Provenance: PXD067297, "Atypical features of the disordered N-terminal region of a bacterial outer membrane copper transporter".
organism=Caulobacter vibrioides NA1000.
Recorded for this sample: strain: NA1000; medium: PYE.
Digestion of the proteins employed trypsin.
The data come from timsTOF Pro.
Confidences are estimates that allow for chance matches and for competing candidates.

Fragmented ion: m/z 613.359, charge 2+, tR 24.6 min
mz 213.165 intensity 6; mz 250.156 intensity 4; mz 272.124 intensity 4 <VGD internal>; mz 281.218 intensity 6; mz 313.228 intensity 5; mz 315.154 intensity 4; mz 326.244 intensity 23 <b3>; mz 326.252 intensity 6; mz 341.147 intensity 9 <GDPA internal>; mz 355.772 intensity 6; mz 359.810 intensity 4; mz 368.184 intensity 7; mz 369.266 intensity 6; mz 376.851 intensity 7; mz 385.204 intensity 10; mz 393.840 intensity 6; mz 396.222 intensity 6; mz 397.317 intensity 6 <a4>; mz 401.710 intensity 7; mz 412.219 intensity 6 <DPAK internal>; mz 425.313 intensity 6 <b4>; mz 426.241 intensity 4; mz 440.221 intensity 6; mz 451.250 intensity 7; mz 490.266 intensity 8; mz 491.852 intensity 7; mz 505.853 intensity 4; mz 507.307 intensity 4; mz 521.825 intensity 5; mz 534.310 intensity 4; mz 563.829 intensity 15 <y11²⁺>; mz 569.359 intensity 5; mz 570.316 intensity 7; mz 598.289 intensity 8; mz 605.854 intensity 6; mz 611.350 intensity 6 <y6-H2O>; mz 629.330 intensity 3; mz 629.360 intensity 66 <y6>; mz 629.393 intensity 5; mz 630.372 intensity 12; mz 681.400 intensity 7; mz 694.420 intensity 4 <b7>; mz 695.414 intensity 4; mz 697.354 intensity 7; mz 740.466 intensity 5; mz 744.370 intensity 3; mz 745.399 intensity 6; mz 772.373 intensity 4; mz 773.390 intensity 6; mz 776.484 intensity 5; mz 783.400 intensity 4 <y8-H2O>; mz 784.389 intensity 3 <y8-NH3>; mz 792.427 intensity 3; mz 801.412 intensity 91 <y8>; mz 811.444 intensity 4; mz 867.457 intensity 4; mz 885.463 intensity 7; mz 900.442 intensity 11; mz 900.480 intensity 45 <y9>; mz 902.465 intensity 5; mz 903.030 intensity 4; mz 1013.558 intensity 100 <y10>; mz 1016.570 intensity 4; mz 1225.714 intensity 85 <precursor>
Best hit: VLLVGDPAKEGK
Match confidence: very strong, 99%
Modifications: none | Chemical formula: C55H96N14O17 | Source protein: Endoribonuclease L-PSP (CCNA_01143, A0A0H3C8R2) | Protein's organism: Caulobacter vibrioides | Measured neutral mass: 1224.703 Da | Order not fixed by the main ion series: G5-D6, A8-K12